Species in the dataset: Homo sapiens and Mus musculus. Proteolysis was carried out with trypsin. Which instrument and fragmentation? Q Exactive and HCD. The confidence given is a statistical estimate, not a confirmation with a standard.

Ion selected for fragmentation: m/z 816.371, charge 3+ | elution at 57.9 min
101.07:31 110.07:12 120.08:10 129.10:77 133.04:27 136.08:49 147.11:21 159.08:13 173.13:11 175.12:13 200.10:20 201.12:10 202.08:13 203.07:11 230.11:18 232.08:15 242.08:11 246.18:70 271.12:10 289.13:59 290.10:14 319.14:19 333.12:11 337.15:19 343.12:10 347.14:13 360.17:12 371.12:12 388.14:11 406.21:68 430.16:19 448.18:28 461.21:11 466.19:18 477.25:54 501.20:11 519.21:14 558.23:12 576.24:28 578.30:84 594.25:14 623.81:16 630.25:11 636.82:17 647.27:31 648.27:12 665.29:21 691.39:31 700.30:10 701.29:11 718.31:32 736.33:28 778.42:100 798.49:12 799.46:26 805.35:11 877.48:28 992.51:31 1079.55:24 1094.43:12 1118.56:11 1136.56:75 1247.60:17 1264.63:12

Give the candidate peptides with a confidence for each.
GGSYTQAASSDSAQGSDVSLTAC[Carbamidomethyl]KV
Posterior probability: 0.99

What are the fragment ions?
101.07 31 Q immonium
110.07 12 unknown
120.08 10 unknown
129.10 77 unknown
133.04 27 C(cam) immonium
136.08 49 Y immonium
147.11 21 unknown
159.08 13 int(AS)
173.13 11 int(SL-CO)
175.12 13 unknown
200.10 20 int(QA)
201.12 10 int(SL)
202.08 13 b3
203.07 11 int(SD)
230.11 18 int(TQ)
232.08 15 int(AC[Carbamidomethyl])
242.08 11 unknown
246.18 70 y2
271.12 10 unknown
289.13 59 int(C[Carbamidomethyl]K)
290.10 14 int(SSD)
319.14 19 unknown
333.12 11 int(TAC[Carbamidomethyl])
337.15 19 unknown
343.12 10 unknown
347.14 13 b4-H2O
360.17 12 int(AC[Carbamidomethyl]K)
371.12 12 unknown
388.14 11 int(QGSD)
406.21 68 y3
430.16 19 unknown
448.18 28 unknown
461.21 11 unknown
466.19 18 b5
477.25 54 y4
501.20 11 unknown
519.21 14 unknown
558.23 12 unknown
576.24 28 unknown
578.30 84 y5
594.25 14 b6
623.81 16 y12-H2O²⁺
630.25 11 unknown
636.82 17 unknown
647.27 31 b7-H2O
648.27 12 b7-NH3
665.29 21 b7
691.39 31 y6
700.30 10 unknown
701.29 11 unknown
718.31 32 b8-H2O
736.33 28 b8
778.42 100 y7
798.49 12 unknown
799.46 26 unknown
805.35 11 b9-H2O
877.48 28 y8
992.51 31 y9
1079.55 24 y10
1094.43 12 b12-H2O
1118.56 11 y11-H2O
1136.56 75 y11
1247.60 17 y12-NH3
1264.63 12 y12

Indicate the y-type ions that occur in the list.
y2, y3, y4, y5, y6, y7, y8, y9, y10, y11 and y12.

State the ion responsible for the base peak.
m/z 778.42 represents y7, namely the last 7 residues (SLTACKV), charge 1+.

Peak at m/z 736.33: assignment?
The annotation at m/z 736.33 is b8, which stands for the first 8 residues (GGSYTQAA), charge 1+.

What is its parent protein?
HLA class I histocompatibility antigen, A alpha chain (HLA-A, P04439, Homo sapiens), residues 341 to 365.